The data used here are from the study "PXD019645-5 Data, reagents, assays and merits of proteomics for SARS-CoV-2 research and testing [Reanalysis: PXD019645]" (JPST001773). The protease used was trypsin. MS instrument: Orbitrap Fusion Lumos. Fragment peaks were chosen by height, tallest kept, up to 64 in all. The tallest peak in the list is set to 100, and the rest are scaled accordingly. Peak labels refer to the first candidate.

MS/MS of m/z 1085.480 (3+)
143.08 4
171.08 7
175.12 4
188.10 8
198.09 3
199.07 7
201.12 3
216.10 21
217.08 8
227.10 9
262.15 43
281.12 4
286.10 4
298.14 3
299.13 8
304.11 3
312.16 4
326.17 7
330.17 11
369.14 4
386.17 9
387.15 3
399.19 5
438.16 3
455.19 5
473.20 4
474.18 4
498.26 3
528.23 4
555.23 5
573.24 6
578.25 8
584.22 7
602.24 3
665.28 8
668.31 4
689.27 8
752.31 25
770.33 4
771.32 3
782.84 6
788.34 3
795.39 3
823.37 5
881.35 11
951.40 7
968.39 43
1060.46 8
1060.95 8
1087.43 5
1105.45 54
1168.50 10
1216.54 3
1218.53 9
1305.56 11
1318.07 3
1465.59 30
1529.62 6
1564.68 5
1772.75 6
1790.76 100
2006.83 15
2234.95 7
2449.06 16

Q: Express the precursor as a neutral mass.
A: Taking the proton mass 1.00728 off the m/z and then multiplying by 3 gives 3253.418 Da.

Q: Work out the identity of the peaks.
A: 175.12: y1; 262.15: y2; 578.25: y6; 665.28: y7; 752.31: y8; 881.35: y9; 968.39: y10; 1105.45: y11; 1218.53: y12; 1305.56: y13; 1465.59: y14; 782.84: y15^2; 1790.76: y17; 2006.83: y19; 1060.46: y20^2; 2234.95: y21; 1168.50: y22^2; 2449.06: y23; 1318.07: y25^2; 216.10: b2; 1087.43: y11-H2O; 1772.75: y17-H2O; 951.40: y18-H2O^2; 1216.54: y23-NH3^2; 198.09: b2-H2O; 199.07: b2-NH3; 299.13: b3-H2O; 386.17: b4-H2O; 387.15: b4-NH3; 473.20: b5-H2O; 474.18: b5-NH3; 602.24: b6-H2O; 689.27: b7-H2O; 788.34: b8-H2O; 188.10: a2; 201.12: internal-LS; 217.08: internal-SE; 227.10: internal-EP; 286.10: internal-SSE-H2O; 304.11: internal-SSE; 312.16: internal-LTD-H2O; 326.17: internal-PEV; 330.17: internal-LTD

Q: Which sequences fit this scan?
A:
- NTTSSESVLTDLSEPEVC[Carbamidomethyl]SIHSESSGGSDSR 0.99